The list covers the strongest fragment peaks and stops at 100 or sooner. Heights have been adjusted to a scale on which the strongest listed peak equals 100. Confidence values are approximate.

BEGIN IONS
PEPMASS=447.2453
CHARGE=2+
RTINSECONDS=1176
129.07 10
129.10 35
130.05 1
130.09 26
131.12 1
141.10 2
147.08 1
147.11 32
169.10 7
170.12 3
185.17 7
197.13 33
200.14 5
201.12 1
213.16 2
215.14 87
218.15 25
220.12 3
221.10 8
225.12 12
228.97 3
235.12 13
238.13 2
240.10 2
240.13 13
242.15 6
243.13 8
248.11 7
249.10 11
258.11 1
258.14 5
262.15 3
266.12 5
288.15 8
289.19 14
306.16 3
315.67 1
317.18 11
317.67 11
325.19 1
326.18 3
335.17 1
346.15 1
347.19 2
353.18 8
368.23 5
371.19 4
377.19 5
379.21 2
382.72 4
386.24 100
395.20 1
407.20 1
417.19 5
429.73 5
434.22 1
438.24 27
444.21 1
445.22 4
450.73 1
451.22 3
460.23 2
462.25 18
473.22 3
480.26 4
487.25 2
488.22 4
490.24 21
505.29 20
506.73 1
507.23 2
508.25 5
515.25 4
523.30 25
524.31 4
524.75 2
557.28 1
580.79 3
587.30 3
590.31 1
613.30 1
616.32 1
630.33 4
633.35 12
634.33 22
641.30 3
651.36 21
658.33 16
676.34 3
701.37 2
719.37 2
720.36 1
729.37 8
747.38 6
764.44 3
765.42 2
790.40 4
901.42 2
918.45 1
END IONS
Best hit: EIQHPAAK (confidence 99%)
Modified residues: none
Monoisotopic mass: 892.4767 Da
Precursor error: -0.7 ppm
Intensity explained: 71%
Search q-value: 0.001
Measured neutral mass: 892.476 Da
Assigned peaks: 147.11 (y1); 218.15 (y2); 289.19 (y3); 386.24 (y4); 523.30 (y5); 262.15 (y5++); 651.36 (y6); 326.18 (y6++); 764.44 (y7); 382.72 (y7++); 243.13 (b2); 371.19 (b3); 508.25 (b4); 676.34 (b6); 747.38 (b7); 129.10 (y1-H2O); 130.09 (y1-NH3); 200.14 (y2-H2O); 201.12 (y2-NH3); 368.23 (y4-H2O); 634.33 (y6-NH3); 317.67 (y6-NH3++); 225.12 (b2-H2O); 353.18 (b3-H2O); 490.24 (b4-H2O); 587.30 (b5-H2O); 658.33 (b6-H2O); 729.37 (b7-H2O); 215.14 (a2); 480.26 (a4); 438.24 (precursor-H2O++); 141.10 (internal-PA-CO); 169.10 (internal-PA); 235.12 (internal-HP); 238.13 (internal-QH-CO); 240.13 (internal-PAA); 242.15 (internal-IQ); 266.12 (internal-QH); 306.16 (internal-HPA); 377.19 (internal-HPAA); 379.21 (internal-IQH); 434.22 (internal-QHPA)

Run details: The enzyme used for digestion was trypsin. The spectra come from Orbitrap Exploris 480, and fragmentation was by HCD.